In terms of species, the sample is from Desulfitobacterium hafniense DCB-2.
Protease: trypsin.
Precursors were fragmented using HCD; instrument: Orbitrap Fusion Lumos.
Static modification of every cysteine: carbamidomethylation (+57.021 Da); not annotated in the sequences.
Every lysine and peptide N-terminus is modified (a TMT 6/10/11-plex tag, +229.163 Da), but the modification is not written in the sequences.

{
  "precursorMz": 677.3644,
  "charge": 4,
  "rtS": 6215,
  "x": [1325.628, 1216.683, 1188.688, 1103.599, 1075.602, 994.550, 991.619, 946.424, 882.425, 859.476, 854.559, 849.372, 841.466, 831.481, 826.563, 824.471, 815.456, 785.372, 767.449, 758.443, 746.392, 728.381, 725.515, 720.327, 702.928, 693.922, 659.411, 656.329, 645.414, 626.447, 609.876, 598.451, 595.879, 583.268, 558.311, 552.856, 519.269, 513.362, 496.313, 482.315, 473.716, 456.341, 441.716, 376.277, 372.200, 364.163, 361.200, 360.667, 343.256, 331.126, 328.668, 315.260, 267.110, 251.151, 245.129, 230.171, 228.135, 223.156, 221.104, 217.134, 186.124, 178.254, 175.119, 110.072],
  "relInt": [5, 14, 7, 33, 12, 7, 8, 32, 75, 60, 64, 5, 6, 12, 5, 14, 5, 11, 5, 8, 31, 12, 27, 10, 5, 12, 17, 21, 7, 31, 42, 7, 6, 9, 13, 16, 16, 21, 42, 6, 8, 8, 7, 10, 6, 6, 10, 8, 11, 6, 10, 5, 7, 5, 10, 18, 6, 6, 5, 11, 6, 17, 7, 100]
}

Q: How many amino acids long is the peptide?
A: 21 residues long.

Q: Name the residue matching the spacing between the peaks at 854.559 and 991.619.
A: Gap 137.060: histidine (H), residue mass 137.059.

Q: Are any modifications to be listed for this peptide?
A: Yes, specifically oxidation on M19.

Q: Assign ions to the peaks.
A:
* 175.119 = y(1) +R
* 583.268 = y(4) +FM[Oxidation]N
* 720.327 = y(5) +H
* 360.667 = y(5)++
* 849.372 = y(6) +E
* 946.424 = y(7) +P
* 473.716 = y(7)++
* 343.256 = b(1) +L
* 456.341 = b(2) +I
* 513.362 = b(3) +G
* 626.447 = b(4) +I
* 725.515 = b(5) +V
* 854.559 = b(6) +E
* 991.619 = b(7) +H
* 496.313 = b(7)++
* 552.856 = b(8)++ +L
* 609.876 = b(9)++ +N
* 659.411 = b(10)++ +V
* 702.928 = b(11)++ +S
* 767.449 = b(12)++ +E
* 824.471 = b(13)++ +N
* 372.200 = y(3)-CH4SO
* 519.269 = y(4)-CH4SO
* 656.329 = y(5)-CH4SO
* 328.668 = y(5)-CH4SO++
* 785.372 = y(6)-CH4SO
* 882.425 = y(7)-CH4SO
* 441.716 = y(7)-CH4SO++
* 1325.628 = y(11)-CH4SO
* 693.922 = b(11)-H2O++
* 758.443 = b(12)-H2O++
* 315.260 = a(1)
* 598.451 = a(4)
* 826.563 = a(6)
* 223.156 = internal HL-CO
* 228.135 = internal LN
* 251.151 = internal HL
* 267.110 = internal EH
* 331.126 = internal SEN
* 364.163 = internal PEH
* 110.072 = immonium H
* 230.171 = cleaved tag

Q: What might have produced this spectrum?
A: LIGIVEHLNVSENIPEHFM[Oxidation]NR
Reliability: near certain

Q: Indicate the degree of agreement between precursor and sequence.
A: m/z calculated: 677.3613. Resulting error: +4.5 ppm.

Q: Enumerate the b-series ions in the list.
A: b1, b2, b3, b4, b5, b6, b7, b8, b9, b10, b11, b12 and b13.